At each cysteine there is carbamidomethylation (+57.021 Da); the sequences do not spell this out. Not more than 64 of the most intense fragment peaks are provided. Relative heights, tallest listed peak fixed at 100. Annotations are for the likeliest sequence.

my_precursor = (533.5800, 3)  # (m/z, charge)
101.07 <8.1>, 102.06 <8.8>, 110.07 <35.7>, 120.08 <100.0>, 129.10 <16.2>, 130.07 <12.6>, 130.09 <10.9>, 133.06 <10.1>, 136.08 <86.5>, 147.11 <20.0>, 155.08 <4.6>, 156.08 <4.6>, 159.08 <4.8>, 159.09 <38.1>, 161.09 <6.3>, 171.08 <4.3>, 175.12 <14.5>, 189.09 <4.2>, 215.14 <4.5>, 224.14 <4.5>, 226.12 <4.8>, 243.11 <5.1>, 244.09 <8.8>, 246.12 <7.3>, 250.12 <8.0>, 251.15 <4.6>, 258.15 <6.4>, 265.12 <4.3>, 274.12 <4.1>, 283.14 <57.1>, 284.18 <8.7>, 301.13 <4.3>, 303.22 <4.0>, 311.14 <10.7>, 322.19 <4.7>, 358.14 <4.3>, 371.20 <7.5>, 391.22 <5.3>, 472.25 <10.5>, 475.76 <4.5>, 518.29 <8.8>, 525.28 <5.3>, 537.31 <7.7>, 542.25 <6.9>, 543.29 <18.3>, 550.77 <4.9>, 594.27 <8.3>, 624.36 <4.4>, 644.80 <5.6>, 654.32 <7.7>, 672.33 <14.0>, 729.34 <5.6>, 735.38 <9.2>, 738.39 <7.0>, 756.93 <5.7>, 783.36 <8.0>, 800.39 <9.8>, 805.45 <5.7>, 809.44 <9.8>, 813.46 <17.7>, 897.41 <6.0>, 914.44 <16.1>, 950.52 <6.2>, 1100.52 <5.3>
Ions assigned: Imm-Q (101.07) | Imm-E (102.06) | Imm-H (110.07) | Imm-F (120.08) | y1-H2O+ (129.10) | y1-NH3+ (130.09) | Imm-Y (136.08) | y1+ (147.11) | Imm-W (159.09) | internal-TS-CO (161.09) | internal-TS-H2O (171.08) | internal-TS (189.09) | internal-NQ (243.11) | internal-SW-CO (246.12) | internal-YT (265.12) | internal-SW (274.12) | a2+ (283.14) | internal-WN (301.13) | b2+ (311.14) | y3+ (371.20) | y4+ (472.25) | y5-H2O+ (525.28) | y9-NH3++ (542.25) | y5+ (543.29) | y9++ (550.77) | y10++ (594.27) | y11++ (644.80) | y6-H2O+ (654.32) | y6+ (672.33) | y7-NH3+ (783.36) | y7+ (800.39) | y8-NH3+ (897.41) | y8+ (914.44) | y9+ (1100.52)
Top hit: FYTSWNQEATSHK (0.99)
Mods: none
Calculated mass: 1597.7161 Da
Error: +1.3 ppm
Bonds covered: 10 of 12
Stretches of unproven order: F1-Y2, S11-H12

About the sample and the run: Sample details: organism: Gallus gallus; fraction: high-pH fraction 7. Proteins were digested with trypsin. Note that the data were acquired on Q Exactive with HCD fragmentation.